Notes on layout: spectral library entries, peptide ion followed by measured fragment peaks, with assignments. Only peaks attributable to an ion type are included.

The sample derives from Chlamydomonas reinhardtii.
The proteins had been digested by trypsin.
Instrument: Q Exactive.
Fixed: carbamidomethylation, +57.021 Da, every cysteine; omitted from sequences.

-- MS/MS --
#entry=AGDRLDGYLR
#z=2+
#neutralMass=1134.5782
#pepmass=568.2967
86.0968: 678 imm L/I | 112.0871: 226 imm R-NH3 | 136.0757: 125 imm Y | 158.0931: 320 y1-NH3 | 175.1193: 1000 y1 |
271.1750: 192 y2-NH3 | 508.2861: 645 y4 | 559.7852: 145 parent-NH3 2+ | 623.3143: 173 y5 | 628.3052: 421 b6 |
736.3976: 241 y6 | 848.3901: 328 b8
Conf.: high, 99%

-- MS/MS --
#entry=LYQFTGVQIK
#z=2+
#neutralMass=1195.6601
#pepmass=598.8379
84.0451: 194 imm Q-NH3 | 86.0969: 421 imm L/I | 101.0712: 546 imm Q | 129.1028: 82 y1-H2O | 136.0757: 1000 imm Y |
147.1126: 83 y1 | 249.1597: 786 a2 | 260.1965: 122 y2 | 277.1550: 190 b2 | 285.1552: 94 int GVQ |
292.1297: 112 int YQ | 370.2439: 79 y3-H2O | 371.2267: 74 y3-NH3 | 388.2549: 139 y3 | 405.2116: 108 b3 |
544.3455: 170 y5 | 645.3935: 167 y6 | 792.4634: 307 y7 | 903.4946: 155 y8-NH3 | 920.5188: 97 y8
Conf.: high, 99%

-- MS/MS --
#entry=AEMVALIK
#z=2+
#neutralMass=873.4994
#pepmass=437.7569
72.0815: 145 imm V | 84.0452: 52 imm E-H2O | 84.0813: 116 imm K-NH3 | 86.0968: 252 imm L/I | 102.0553: 414 imm E |
104.0532: 196 imm M | 129.1021: 266 y1-H2O | 130.0863: 67 y1-NH3 | 147.1131: 162 y1 | 173.0921: 1000 a2 |
201.0869: 503 b2 | 203.1212: 63 int MV-CO | 231.1159: 76 int MV | 260.1967: 185 y2 | 284.1971: 96 int VAL |
298.2121: 52 int ALI | 302.1522: 263 int MVA | 373.2813: 66 y3 | 413.1813: 66 b4-H2O | 415.2363: 123 int MVAL |
444.3173: 201 y4 | 543.3832: 124 y5 | 674.4230: 92 y6
Conf.: high, 99%

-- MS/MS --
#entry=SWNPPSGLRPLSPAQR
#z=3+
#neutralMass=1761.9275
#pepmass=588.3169
159.0914: 69 imm W | 167.0819: 13 int PS-H2O | 175.1192: 240 y1 | 184.1083: 61 int NP-CO | 185.0923: 15 int PS |
195.1121: 16 int PP | 212.1026: 38 int NP | 246.1237: 1000 a2 | 256.1084: 39 b2-H2O | 274.1186: 844 b2 |
301.1309: 51 int WN | 360.1676: 17 a3 | 388.1625: 74 b3 | 454.2423: 26 y4-NH3 | 459.2649: 91 y13 3+ |
471.2690: 48 y4 | 547.8268: 41 y10 2+ | 558.3012: 22 y5 | 591.3410: 97 y11 2+ | 608.3541: 21 int PPSGLR |
631.3505: 19 y12-NH3 2+ | 639.8679: 375 y12 2+ | 679.8822: 141 y13-NH3 2+ | 688.3942: 968 y13 2+ | 736.4083: 27 y14-H2O 2+ |
736.9092: 64 y14-NH3 2+ | 745.4158: 618 y14 2+ | 751.4034: 36 y7-NH3 | 768.4356: 107 y7 | 1261.7061: 29 y12-NH3
Conf.: high, 99%

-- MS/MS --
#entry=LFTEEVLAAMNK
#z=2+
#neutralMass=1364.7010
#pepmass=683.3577
102.0553: 34 imm E | 104.0532: 33 imm M | 120.0809: 909 imm F | 129.1023: 169 y1-H2O | 130.0864: 40 y1-NH3 |
147.1129: 94 y1 | 203.1024: 147 int TE-CO | 213.0870: 63 int TE-H2O | 221.1283: 41 int FT-CO | 231.0964: 193 int TE |
233.1648: 1000 a2 | 243.1451: 26 y2-H2O | 244.1293: 80 y2-NH3 | 246.0900: 33 int MN | 249.1231: 79 int FT |
256.1650: 48 int LAA | 259.0919: 43 int EE | 261.1583: 599 b2 | 274.1218: 20 int AAM | 342.1280: 50 int TEE-H2O |
344.1961: 59 b3-H2O | 355.2317: 23 int VLAA | 358.1603: 36 int EEV | 360.1398: 159 int TEE | 362.2077: 100 b3 |
375.1693: 28 y3-NH3 | 392.1958: 189 y3 | 459.2086: 68 int TEEV | 463.2337: 265 y4 | 507.2070: 27 int FTEE |
534.2709: 291 y5 | 544.2737: 35 y10-H2O 2+ | 602.2837: 35 b5-H2O | 617.8102: 34 y11-H2O 2+ | 620.2935: 22 b5 |
647.3547: 299 y6 | 674.3497: 25 parent-H2O 2+ | 701.3443: 37 b6-H2O | 746.4238: 161 y7 | 857.4570: 41 y8-H2O |
875.4655: 221 y8 | 956.5076: 20 b9-H2O | 1004.5096: 127 y9 | 1088.5341: 20 y10-NH3 | 1105.5565: 309 b10 |
1252.6163: 22 y11
Conf.: high, 99%